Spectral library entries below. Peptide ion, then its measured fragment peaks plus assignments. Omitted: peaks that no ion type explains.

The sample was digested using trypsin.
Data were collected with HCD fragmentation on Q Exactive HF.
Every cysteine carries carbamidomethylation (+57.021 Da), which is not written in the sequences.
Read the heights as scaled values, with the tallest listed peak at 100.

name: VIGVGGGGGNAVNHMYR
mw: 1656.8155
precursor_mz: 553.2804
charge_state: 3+
Mz: [129.1022, 136.0757, 143.1179, 157.0972, 158.0920, 171.1130, 175.1190, 185.1648, 213.1599, 229.0929, 235.1176, 252.1093, 270.1815, 338.1834, 469.2225, 606.2811, 720.3247, 819.3885, 890.4322, 1004.4727, 1061.4957, 1118.5110, 1289.5819]
intensity: [94, 67, 20, 13, 6, 12, 45, 100, 30, 7, 7, 10, 27, 11, 14, 16, 34, 25, 17, 7, 6, 5, 12]
annotation: ["internal GV-28", "Imm-Y", "internal IG-28", "internal GV", "y1-17", "internal IG", "y1", "a2", "b2", "internal GGN", "y3^2", "internal NH", "b3", "y2", "y3", "y4", "y5", "y6", "y7", "y8", "y9", "y10", "y13"]
Confidence: 0.99

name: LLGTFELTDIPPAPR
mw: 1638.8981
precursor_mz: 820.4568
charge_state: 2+
Mz: [120.0808, 141.1024, 143.1178, 169.0972, 171.1131, 175.1190, 187.1441, 197.1284, 199.1807, 215.1395, 227.1756, 249.1232, 272.1717, 277.1184, 284.1967, 440.2659, 520.2890, 537.3160, 650.4008, 661.3505, 765.4318, 866.4758, 979.5603, 1108.6031, 1255.6644, 1413.7429]
intensity: [100, 13, 14, 18, 15, 38, 11, 13, 52, 11, 29, 10, 14, 11, 14, 9, 14, 95, 43, 12, 18, 34, 27, 25, 20, 21]
annotation: ["Imm-F", "internal PA-28", "internal LG-28", "internal PA", "internal LG", "y1", "internal LT-28", "internal LT-18", "a2", "internal LT", "b2", "internal TF", "y2", "internal FE", "b3", "y4", "y5-17", "y5", "y6", "b6", "y7", "y8", "y9", "y10", "y11", "y13"]
Confidence: 0.99